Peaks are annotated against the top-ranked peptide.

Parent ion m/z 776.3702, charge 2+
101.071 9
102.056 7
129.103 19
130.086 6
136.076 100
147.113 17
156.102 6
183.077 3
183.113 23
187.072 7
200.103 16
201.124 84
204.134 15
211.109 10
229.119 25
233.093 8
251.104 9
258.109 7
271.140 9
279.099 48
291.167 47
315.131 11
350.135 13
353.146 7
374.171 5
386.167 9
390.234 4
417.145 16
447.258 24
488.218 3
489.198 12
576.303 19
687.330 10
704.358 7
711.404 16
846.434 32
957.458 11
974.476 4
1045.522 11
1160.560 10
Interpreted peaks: 147.113 [y1 +K], 204.134 [y2 +G], 291.167 [y3 +S], 390.234 [y4 +V], 447.258 [y5 +G], 576.303 [y6 +E], 704.358 [y7 +Q], 846.434 [y9 +AA], 1045.522 [y11 +AQ], 1160.560 [y12 +D], 229.119 [b2 +EV], 129.103 [y1-H2O], 130.086 [y1-NH3], 687.330 [y7-NH3], 957.458 [y10-NH3], 211.109 [b2-H2O], 374.171 [b3-H2O], 489.198 [b4-H2O], 102.056 [a1], 201.124 [a2], 187.072 [int. DA], 200.103 [int. AQ], 251.104 [int. YD-CO], 258.109 [int. QE], 271.140 [int. AQA], 279.099 [int. YD], 315.131 [int. DAQ], 350.135 [int. YDA], 386.167 [int. DAQA], 101.071 [imm. Q], 136.076 [imm. Y]
Best candidate: EVYDAQAAQEGVSGK
Est. probability: 0.99
PTMs: none; Theoretical neutral mass: 1550.7213 Da; Mass error: +3.0 ppm; Explained intensity: 88%; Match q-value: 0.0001; Source protein: 4-alpha-glucanotransferase (HMPREF9195_01027, A0AA87NR54); Position in protein: 162-176; Residues the ladder does not order: E1-V2, A5-Q6

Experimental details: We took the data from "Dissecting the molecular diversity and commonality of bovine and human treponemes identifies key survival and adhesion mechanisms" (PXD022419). Conditions of this sample: organism: Treponema sp. T19; material: cell pellet. The proteins underwent trypsin digestion. The experiment used Q Exactive as its mass spectrometer.